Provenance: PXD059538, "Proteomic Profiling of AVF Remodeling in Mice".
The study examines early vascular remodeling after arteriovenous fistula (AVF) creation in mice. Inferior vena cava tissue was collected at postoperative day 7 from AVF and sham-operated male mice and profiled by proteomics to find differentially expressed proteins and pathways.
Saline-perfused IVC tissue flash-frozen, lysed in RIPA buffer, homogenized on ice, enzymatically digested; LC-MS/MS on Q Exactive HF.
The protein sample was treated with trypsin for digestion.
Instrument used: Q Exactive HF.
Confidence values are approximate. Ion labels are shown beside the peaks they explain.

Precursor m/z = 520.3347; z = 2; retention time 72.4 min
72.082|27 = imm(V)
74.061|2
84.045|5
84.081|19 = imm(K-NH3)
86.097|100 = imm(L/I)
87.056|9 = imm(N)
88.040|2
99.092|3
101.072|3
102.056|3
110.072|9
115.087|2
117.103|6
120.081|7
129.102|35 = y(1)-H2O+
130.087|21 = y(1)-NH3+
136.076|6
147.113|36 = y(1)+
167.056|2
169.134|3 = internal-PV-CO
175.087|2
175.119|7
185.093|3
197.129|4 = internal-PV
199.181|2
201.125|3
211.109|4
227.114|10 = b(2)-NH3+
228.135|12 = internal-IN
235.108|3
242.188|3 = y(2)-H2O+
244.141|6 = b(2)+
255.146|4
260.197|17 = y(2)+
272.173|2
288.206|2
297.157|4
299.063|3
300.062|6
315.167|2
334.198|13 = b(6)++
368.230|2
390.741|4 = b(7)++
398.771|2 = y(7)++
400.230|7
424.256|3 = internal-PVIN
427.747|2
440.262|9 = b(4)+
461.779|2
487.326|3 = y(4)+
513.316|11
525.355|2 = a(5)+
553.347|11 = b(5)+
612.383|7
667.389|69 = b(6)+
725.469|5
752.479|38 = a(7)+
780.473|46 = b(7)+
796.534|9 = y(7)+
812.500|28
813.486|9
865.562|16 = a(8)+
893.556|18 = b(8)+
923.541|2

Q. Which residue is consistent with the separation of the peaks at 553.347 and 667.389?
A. A difference of 114.042 is observed; it matches asparagine (N), residue mass 114.043.

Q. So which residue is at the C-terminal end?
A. Lysine, i.e. K.

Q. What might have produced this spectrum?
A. SRPVINILK
Estimated confidence: firm

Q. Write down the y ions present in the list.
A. y1, y2, y4 and y7.

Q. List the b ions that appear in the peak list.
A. b2, b4, b5, b6, b7 and b8.